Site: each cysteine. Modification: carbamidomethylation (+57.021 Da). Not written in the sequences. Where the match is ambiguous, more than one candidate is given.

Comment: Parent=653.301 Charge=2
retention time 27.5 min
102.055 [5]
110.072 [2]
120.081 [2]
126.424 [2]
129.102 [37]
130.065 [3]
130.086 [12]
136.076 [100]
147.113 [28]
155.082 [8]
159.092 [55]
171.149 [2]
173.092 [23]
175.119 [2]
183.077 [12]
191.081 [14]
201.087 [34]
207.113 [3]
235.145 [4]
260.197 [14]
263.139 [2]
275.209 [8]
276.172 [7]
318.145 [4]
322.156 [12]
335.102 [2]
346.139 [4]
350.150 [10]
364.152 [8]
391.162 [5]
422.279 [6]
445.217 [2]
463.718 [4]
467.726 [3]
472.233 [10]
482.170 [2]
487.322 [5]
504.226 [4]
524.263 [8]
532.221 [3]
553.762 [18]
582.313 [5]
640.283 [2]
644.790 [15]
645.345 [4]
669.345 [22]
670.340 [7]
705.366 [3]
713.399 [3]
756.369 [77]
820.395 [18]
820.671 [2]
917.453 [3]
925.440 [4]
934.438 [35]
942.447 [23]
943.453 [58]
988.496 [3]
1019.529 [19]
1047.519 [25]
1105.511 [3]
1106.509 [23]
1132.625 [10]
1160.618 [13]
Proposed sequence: EAYWSSCFKK
Conf.: 99%
PTMs: only the fixed ones
Chemical formula: C60H84N14O17S
Calculated monoisotopic mass: 1304.5860 Da
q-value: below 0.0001
Protein match: Amine oxidase (SMACR_05665, A0A8S8ZLH3)
Protein positions: 334-343
Species: Sordaria macrospora
Fragment annotation:
| m/z | ion |
|---|---|
| 102.06 | a1 |
| 120.08 | immonium F |
| 129.10 | y1-H2O |
| 130.09 | y1-NH3 |
| 136.08 | immonium Y |
| 147.11 | y1 |
| 159.09 | immonium W |
| 173.09 | a2 |
| 183.08 | b2-H2O |
| 201.09 | b2 |
| 275.21 | y2 |
| 276.17 | internal FK |
| 322.16 | internal YW-CO |
| 335.10 | internal SSC |
| 346.14 | b3-H2O |
| 350.15 | internal YW |
| 364.15 | b3 |
| 422.28 | y3 |
| 482.17 | internal SSCF |
| 532.22 | b4-H2O |
| 582.31 | y4 |
| 644.79 | precursor-NH3^2 |
| 669.35 | y5 |
| 756.37 | y6 |
| 925.44 | y7-NH3 |
| 942.45 | y7 |
| 1105.51 | y8 |
Probably mixed in: RFVTGGSDNLLK/2 at m/z 653.86, with y2 260.20, y4 487.32, b7 705.37, b8 820.40, b9 934.44, b10 1047.52

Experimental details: The analysed material came from Sordaria macrospora. Experimental condition: strain: R19027 (wild type); genotype: wild type; genome: PRJNA391581; material: mycelium; time: 7 days; medium: BMM liquid medium; method: trypsin digestion, pH 8. Cleaved with trypsin.